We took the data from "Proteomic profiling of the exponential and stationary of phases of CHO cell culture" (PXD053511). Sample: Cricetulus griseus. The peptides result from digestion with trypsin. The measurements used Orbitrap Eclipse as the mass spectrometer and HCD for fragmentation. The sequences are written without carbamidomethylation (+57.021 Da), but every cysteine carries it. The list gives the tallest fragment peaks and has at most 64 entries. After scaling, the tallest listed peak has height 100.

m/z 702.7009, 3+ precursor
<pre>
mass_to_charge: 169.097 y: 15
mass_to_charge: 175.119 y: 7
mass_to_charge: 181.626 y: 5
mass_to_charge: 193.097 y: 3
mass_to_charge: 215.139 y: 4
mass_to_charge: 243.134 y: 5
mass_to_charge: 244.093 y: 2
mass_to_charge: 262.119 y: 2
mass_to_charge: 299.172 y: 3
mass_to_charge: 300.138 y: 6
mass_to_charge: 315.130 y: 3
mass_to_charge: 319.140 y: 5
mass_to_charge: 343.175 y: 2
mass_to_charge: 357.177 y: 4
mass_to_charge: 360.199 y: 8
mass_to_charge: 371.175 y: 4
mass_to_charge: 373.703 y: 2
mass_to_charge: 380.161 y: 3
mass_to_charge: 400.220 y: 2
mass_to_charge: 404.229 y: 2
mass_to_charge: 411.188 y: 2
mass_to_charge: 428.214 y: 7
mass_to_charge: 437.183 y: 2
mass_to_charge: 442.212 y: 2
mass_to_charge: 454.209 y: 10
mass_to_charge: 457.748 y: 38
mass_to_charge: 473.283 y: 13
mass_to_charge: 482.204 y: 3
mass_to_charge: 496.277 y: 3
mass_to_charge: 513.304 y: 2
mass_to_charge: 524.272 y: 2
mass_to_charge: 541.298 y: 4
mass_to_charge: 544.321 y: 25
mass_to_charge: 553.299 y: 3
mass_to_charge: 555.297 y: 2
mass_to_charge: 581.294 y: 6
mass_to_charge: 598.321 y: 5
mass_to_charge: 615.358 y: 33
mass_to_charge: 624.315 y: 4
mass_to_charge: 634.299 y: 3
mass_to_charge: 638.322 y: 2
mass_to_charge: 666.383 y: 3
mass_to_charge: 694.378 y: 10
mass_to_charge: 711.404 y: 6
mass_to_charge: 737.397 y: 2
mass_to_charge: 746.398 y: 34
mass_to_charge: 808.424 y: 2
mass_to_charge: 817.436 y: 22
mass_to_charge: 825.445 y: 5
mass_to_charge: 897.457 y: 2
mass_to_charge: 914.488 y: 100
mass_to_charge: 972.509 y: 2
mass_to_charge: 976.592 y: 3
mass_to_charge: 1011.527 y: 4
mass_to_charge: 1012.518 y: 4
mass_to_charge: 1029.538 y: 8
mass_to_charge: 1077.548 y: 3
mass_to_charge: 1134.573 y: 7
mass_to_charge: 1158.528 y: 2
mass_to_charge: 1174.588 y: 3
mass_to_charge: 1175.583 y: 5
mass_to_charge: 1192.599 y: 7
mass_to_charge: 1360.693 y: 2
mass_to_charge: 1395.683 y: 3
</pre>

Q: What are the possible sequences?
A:
1) LENALGIGGFGYPAMAAINAR	confident

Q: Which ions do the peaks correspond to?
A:
| m/z | ion |
|---|---|
| 169.097 | internal-PA |
| 175.119 | y1 |
| 215.139 | a2 |
| 243.134 | b2 |
| 244.093 | internal-EN |
| 262.119 | internal-GGF |
| 299.172 | internal-NAL |
| 300.138 | internal-PAM |
| 315.130 | internal-ENA |
| 319.140 | internal-GGFG |
| 343.175 | y3-NH3 |
| 357.177 | b3 |
| 360.199 | y3 |
| 371.175 | internal-PAMA |
| 373.703 | y7++ |
| 400.220 | a4 |
| 411.188 | b4-NH3 |
| 428.214 | b4 |
| 442.212 | internal-PAMAA |
| 457.748 | y9++ |
| 473.283 | y4 |
| 513.304 | a5 |
| 524.272 | b5-NH3 |
| 541.298 | b5 |
| 544.321 | y5 |
| 555.297 | internal-PAMAAI |
| 581.294 | b6-NH3 |
| 598.321 | b6 |
| 615.358 | y6 |
| 694.378 | b7-NH3 |
| 711.404 | b7 |
| 746.398 | y7 |
| 808.424 | b9-NH3 |
| 817.436 | y8 |
| 825.445 | b9 |
| 897.457 | y9-NH3 |
| 914.488 | y9 |
| 972.509 | b10 |
| 1011.527 | b11-H2O |
| 1012.518 | b11-NH3 |
| 1029.538 | b11 |
| 1077.548 | y10 |
| 1134.573 | y11 |
| 1174.588 | b12-H2O |
| 1175.583 | b12-NH3 |
| 1192.599 | b12 |
| 1360.693 | b14 |
| 1395.683 | y14 |

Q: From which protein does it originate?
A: Protein disulfide-isomerase A6 (Pdia6, A0A8C2MCQ6), residues 350 to 370.

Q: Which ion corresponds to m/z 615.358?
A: m/z 615.358 is y6: the last 6 residues (AAINAR), charge 1+.

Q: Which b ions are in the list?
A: b2, b3, b4, b5, b6, b7, b9, b10, b11, b12 and b14.

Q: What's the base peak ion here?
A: The ion at m/z 914.488 is y9, corresponding to the last 9 residues (PAMAAINAR), charge 1+.